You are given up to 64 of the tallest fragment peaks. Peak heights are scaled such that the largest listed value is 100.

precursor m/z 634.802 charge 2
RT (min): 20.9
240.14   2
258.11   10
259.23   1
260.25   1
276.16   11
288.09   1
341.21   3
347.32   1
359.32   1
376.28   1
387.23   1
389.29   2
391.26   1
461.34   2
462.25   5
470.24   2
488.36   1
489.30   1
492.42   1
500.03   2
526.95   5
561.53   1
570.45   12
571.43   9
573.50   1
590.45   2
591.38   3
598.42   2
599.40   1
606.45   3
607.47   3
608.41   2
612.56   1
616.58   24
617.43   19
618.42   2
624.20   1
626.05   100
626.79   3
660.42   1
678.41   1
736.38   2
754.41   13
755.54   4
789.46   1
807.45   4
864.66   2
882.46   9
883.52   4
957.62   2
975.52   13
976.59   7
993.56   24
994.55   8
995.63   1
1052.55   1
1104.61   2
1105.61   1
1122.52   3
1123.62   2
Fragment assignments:
* 258.11 = y2-H2O or b5 2+
* 276.16 = y2
* 462.25 = y4
* 526.95 = y9 2+
* 570.45 = y10 2+
* 591.38 = y5
* 626.05 = p-H2O 2+
* 754.41 = y6
* 755.54 = y6 isotope
* 807.45 = b7
* 882.46 = y7
* 883.52 = y7 isotope
* 975.52 = b9-H2O
* 993.56 = b9
* 994.55 = b9 isotope
* 1122.52 = b10
* 1123.62 = b10 isotope
Candidate: ESGIKYEADEK (confidence 99%)
Bonds covered: 8 of 10 | From protein: Alanine--tRNA ligase (alaS, A0A1M5ZIY5) | Species: Butyrivibrio fibrisolvens | Measured neutral mass: 1267.589 Da

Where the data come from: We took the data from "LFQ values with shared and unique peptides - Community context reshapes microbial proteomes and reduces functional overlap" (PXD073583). Recorded for this sample: medium: YCFA medium. Peptides were generated by digestion with trypsin. Fragmentation mode: CID. Expect fragment mass errors of up to 0.5 m/z.